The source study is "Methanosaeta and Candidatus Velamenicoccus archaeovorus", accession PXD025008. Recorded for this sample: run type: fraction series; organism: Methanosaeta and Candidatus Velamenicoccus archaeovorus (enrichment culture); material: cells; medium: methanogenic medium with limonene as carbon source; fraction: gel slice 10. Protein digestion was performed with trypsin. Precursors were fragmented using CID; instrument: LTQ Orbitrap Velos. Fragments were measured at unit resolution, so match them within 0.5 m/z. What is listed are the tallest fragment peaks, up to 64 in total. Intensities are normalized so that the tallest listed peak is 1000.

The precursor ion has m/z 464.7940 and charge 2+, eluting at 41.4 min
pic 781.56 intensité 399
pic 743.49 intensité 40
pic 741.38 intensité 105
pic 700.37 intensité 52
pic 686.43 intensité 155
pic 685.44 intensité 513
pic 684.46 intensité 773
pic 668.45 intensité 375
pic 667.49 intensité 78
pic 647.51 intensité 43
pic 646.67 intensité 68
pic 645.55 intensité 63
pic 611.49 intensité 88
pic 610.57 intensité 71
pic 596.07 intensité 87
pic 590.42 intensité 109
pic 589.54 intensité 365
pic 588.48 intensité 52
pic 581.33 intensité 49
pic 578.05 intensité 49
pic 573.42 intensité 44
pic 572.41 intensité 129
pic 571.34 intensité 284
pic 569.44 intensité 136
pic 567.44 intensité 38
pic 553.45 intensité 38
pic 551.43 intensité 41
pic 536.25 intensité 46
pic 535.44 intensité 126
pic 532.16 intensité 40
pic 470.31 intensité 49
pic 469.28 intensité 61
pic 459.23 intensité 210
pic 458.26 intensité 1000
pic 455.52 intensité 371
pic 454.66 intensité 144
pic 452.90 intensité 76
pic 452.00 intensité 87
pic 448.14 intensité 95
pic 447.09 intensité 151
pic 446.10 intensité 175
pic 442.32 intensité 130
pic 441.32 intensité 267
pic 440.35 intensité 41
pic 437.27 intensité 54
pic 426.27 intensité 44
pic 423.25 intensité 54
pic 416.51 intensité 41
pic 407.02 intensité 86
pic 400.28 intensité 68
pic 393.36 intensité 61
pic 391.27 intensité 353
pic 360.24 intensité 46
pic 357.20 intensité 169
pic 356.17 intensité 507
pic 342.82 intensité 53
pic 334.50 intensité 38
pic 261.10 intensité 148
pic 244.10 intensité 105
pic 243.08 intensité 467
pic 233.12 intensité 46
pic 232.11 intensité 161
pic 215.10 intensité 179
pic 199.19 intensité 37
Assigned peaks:
- y2, 261.10
- y3, 360.24
- y5, 572.41
- b3, 357.20
- b4, 470.31
- b5, 569.44
- b6, 668.45
- y2-H2O, 243.08
- y4-H2O, 441.32
- b5-H2O, 551.43
- precursor-H2O²⁺, 455.52
- y5+i, 573.42
Top hit: DLKLVVNK
Probability: 0.99
Other contenders: -
PTMs: none; Matched intensity: 22%; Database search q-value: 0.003